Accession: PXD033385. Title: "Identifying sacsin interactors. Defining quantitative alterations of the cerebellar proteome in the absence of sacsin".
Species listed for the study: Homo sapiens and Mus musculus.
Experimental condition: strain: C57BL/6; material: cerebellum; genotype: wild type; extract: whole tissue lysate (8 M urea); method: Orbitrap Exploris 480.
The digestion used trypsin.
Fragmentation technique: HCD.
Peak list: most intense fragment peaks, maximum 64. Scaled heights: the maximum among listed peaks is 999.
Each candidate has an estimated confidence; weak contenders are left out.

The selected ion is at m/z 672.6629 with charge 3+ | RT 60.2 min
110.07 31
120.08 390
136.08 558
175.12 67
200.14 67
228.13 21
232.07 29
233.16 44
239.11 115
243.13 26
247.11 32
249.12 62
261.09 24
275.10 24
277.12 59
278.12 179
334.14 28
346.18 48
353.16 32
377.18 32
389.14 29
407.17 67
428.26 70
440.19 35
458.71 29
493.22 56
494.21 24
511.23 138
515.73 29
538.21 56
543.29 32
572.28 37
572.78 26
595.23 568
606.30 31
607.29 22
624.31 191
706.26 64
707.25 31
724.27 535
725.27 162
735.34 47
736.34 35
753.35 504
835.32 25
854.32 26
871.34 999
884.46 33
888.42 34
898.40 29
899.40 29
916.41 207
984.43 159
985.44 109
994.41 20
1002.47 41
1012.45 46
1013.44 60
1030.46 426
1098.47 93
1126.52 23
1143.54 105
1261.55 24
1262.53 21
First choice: CCSGNLQLPPLSQRQSER, probability 0.20 / AC[Carbamidomethyl]ADATLSQITNNIDPVGR, probability 0.05
Fragment assignments for the first candidate:
* 175.12 = y1
* 706.26 = b7
* 898.40 = b9-H2O
* 899.40 = b9-H2O 13C
* 916.41 = b9
* 1013.44 = b10
* 1126.52 = b11